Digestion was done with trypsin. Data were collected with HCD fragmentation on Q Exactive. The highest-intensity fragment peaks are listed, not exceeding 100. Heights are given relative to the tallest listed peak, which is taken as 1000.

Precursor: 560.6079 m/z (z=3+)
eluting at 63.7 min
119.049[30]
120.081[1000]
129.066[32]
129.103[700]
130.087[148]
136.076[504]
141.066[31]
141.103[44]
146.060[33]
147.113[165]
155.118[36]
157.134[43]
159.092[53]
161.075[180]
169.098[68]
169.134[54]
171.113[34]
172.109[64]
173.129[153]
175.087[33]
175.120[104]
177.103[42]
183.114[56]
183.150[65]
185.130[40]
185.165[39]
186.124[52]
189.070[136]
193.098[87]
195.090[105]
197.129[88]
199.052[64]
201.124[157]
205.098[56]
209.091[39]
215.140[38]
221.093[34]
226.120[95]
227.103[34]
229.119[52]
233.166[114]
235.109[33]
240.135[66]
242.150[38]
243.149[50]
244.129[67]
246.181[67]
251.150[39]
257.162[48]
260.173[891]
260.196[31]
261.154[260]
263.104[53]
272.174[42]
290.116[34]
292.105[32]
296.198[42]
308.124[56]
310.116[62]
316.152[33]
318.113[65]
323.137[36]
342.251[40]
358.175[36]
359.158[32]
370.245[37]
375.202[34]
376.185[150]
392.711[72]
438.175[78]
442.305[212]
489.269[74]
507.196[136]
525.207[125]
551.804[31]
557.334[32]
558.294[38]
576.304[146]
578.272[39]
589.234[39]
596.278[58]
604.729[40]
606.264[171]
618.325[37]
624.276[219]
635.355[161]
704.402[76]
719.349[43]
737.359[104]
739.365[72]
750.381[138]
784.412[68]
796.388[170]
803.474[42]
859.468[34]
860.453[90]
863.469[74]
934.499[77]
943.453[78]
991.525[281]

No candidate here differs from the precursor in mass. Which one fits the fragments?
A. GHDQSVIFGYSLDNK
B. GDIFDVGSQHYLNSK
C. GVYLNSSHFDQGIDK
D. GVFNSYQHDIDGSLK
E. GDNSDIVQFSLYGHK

The peptide is GHDQSVIFGYSLDNK (A).

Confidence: 0.99
Annotated peaks: 120.08 = F immonium; 129.10 = y1-H2O; 130.09 = y1-NH3; 136.08 = Y immonium; 147.11 = y1; 195.09 = b2; 244.13 = y2-NH3; 261.15 = y2; 290.12 = int. GYS-H2O; 292.11 = b3-H2O; 308.12 = int. GYS; 310.12 = b3; 316.15 = int. SLD; 358.18 = y3-H2O; 359.16 = y3-NH3; 376.19 = y3; 438.18 = b4; 489.27 = y4; 507.20 = b5-H2O; 525.21 = b5; 558.29 = y5-H2O; 576.30 = y5; 596.28 = b11^2+; 606.26 = b6-H2O; 624.28 = b6; 719.35 = b7-H2O; 737.36 = b7; 739.37 = y6; 796.39 = y7; 943.45 = y8